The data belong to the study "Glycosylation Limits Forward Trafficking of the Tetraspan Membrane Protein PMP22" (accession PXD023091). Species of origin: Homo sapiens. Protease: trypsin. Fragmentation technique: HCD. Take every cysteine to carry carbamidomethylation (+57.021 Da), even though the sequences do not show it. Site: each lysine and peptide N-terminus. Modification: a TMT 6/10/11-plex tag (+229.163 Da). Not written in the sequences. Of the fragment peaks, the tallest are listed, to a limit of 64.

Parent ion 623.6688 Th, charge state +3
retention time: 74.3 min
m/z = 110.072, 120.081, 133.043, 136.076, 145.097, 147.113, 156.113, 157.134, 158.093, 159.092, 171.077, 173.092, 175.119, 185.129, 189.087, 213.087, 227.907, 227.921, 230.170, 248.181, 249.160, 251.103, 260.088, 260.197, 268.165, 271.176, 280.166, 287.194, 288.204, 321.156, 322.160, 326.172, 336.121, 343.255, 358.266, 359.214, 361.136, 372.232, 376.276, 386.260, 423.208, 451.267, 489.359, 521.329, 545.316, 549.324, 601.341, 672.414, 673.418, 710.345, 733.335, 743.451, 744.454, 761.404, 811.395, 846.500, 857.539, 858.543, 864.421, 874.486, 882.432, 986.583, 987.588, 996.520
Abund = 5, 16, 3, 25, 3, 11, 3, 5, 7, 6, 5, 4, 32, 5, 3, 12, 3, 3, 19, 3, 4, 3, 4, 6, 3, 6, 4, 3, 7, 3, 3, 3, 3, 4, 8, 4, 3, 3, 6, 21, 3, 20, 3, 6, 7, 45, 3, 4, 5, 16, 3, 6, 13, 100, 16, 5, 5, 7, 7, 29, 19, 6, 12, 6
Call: GVYPDLLATSGDYLR, very high, 99%
Mods: only the fixed ones
Molecular formula: C82[13C]4H134N19[15N]O26
Cleavages seen: 11 of 14
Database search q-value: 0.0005
From protein: DDB1- and CUL4-associated factor 7 (DCAF7, P61962)
Species: Homo sapiens
Precursor neutral mass: 1867.985 Da
Residues whose order the peaks leave open: P4-D5, S10-D12
Identified fragments:
  175.119 y1
  288.204 y2
  451.267 y3
  710.345 y6
  811.395 y7
  882.432 y8
  287.194 b1
  386.260 b2
  549.324 b3
  761.404 b5
  874.486 b6
  158.093 y1-NH3
  271.176 y2-NH3
  864.421 y8-H2O
  358.266 a2
  521.329 a3
  145.097 int. AT-CO
  157.134 int. LA-CO
  171.077 int. TS-H2O
  173.092 int. AT
  185.129 int. LA
  189.087 int. TS
  213.087 int. PD
  260.088 int. SGD
  326.172 int. PDL
  336.121 int. GDY
  361.136 int. TSGD
  136.076 immonium Y
  230.170 whole tag